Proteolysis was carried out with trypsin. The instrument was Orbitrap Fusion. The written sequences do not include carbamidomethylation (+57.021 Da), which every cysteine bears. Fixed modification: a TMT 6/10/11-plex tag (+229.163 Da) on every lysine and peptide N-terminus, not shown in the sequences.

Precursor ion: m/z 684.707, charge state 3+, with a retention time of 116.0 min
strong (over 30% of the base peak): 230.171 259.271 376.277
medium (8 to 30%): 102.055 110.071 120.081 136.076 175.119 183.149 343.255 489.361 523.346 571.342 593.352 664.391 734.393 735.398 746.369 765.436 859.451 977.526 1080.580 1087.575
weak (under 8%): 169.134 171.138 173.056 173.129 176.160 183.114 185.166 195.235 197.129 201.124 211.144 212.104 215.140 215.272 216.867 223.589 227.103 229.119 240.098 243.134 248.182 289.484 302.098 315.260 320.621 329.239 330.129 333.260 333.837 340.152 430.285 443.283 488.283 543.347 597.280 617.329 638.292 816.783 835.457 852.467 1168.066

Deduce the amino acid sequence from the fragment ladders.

Neutral precursor mass: 2051.099 Da, from m/z 684.707 at charge 3+.

y series, read from the C-terminus, beginning at water plus a proton (19.018):
y1 175.119: +156.101 = R
y? 488.283: +313.164 = a stretch of undetermined residues
y? 617.329: +129.046 = E
y? 746.369: +129.040 = E
y? 859.451: +113.082 = L/I
y? 1087.575: +228.124 = a gap that could be D + L/I, or E + V
MH+ minus the last y ion: 964.53 = a stretch of undetermined residues

b series, N-terminal end first, starting from the mass of a proton (1.007):
b1 343.255: +342.248 = L/I with the terminal +229.16
b2 430.285: +87.030 = S
b3 593.352: +163.067 = Y
b4 664.391: +71.039 = A
b5 765.436: +101.045 = T
b6 852.467: +87.031 = S
b8 1080.580: +228.113 = a gap that could be D + L/I, or E + V, or M + P

Across the two ladders, b 852.467 to the complement of y 1087.575: 113.07 = L/I
Across the two ladders, b 1080.580 to the complement of y 1087.575: 115.04 = D
Across the two ladders, b 1080.580 to the complement of y 859.451: 113.08 = L/I

Partial sequence: LSYATSLDLLEE[313.164 Da]R. Read L as L or I.

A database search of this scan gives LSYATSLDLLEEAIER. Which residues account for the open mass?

313.164: AIE, 313.164 by calculation
Total: 2051.099 Da calculated, 2051.099 Da from the precursor.

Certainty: confident
Ion assignments: {"imm E": 102.055, "imm Y": 136.076, "y1+": 175.119, "intact tag": 230.171, "a1+": 315.260, "int EEA": 330.129, "b1+": 343.255, "b2+": 430.285, "y4+": 488.283, "b3+": 593.352, "y5+": 617.329, "b4+": 664.391, "y6+": 746.369, "b5+": 765.436, "b6+": 852.467, "y7+": 859.451, "b8+": 1080.580, "y9+": 1087.575}